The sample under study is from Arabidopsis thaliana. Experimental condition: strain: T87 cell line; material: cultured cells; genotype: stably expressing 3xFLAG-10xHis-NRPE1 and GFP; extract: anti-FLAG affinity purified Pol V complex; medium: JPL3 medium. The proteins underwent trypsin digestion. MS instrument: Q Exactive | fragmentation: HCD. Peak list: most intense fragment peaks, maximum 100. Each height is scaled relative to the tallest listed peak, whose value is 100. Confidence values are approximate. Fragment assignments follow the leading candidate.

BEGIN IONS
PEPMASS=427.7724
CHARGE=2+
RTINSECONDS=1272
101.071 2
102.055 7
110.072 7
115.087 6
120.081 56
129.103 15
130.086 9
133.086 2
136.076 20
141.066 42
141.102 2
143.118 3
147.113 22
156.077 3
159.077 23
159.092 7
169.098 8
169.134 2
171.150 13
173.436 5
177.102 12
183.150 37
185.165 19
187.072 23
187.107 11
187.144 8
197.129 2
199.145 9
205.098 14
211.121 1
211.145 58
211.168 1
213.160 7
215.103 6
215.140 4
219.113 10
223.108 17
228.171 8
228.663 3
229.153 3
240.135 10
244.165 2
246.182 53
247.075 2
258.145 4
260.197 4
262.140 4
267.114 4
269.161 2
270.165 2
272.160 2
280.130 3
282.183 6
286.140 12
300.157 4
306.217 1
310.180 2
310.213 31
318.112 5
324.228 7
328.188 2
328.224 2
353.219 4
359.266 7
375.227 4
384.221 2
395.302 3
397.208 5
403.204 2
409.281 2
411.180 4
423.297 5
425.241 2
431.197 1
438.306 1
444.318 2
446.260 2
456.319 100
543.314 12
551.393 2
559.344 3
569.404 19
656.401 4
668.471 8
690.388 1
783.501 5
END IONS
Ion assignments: 147.113 is y1+; 246.182 is y2+; 359.266 is y3+; 456.319 is y4+; 228.663 is y4++; 569.404 is y5+; 668.471 is y6+; 783.501 is y7+; 187.072 is b2+; 286.140 is b3+; 129.103 is y1-H2O+; 130.086 is y1-NH3+; 228.171 is y2-H2O+; 229.153 is y2-NH3+; 438.306 is y4-H2O+; 159.077 is a2+; 258.145 is a3+; 310.213 is internal VIP; 324.228 is internal IPI; 328.188 is internal DVI; 423.297 is internal VIPI; 425.241 is internal DVIP
Sequence: ADVIPIVK (prob. 0.99)
Modifications: none
Chemical formula: C40H71N9O11
Precursor error: +3.4 ppm
Intensity explained: 42%
Cleavages seen: 7 of 7
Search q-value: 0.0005
Measured neutral mass: 853.530 Da